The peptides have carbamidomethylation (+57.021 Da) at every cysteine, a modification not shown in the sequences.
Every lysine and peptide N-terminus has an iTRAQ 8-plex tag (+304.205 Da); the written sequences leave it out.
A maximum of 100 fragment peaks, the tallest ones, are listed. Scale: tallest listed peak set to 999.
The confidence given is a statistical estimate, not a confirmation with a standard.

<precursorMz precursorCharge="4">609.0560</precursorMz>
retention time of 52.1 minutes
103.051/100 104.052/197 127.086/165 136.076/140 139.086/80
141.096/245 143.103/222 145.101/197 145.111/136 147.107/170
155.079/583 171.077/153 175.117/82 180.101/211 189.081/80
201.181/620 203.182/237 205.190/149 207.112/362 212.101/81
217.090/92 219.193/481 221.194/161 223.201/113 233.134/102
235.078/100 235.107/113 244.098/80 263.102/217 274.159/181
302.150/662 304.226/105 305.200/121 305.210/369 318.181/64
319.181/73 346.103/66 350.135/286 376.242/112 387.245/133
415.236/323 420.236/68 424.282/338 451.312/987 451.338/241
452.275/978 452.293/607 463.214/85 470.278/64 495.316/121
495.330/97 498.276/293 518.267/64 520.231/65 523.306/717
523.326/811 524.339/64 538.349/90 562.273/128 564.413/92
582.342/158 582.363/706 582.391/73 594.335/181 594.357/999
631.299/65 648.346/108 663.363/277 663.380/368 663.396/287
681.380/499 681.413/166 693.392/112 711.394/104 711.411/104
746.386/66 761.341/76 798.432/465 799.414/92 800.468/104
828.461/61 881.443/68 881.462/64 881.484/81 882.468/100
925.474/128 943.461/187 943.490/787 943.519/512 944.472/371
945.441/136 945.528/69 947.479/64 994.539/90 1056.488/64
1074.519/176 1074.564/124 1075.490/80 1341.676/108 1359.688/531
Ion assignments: {"y1 +K": 451.312, "y2 +M": 582.363, "y3 +E": 711.394, "y4 +S": 798.432, "y9": 1359.688, "b1 +F": 452.275, "b2 +A": 523.326, "b3 +A": 594.357, "b4 +S": 681.380, "b5 +F": 828.461, "b6 +D": 943.490, "b7 +M": 1074.519, "y3-H2O": 693.392, "y5-CH4SO": 881.462, "y9-H2O": 1341.676, "b4-H2O": 663.380, "b6-H2O": 925.474, "a1": 424.282, "a2": 495.330, "int PGF": 302.150, "int GFL": 318.181, "int SFD": 350.135, "int PGFL": 415.236, "Imm-M": 104.052, "cleaved tag": 305.210}
Interpretation: FAASFDMPGFLM(ox)SEMK
Probability correct: 95%
Chemical formula: C96[13C]14H169N23[15N]2O30S3; Monoisotopic mass: 2432.2040 Da; Bond coverage: 11 of 15; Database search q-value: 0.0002; Neutral mass: 2432.195 Da

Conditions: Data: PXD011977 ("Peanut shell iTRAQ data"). The sample was taken from Arachis hypogaea. Conditions of this sample: run type: fraction series; material: shell; extract: high-pH reversed-phase peptide fraction; itraq channels: mixed treatment conditions. Proteolytic enzyme: trypsin. Spectra were acquired on TripleTOF 5600.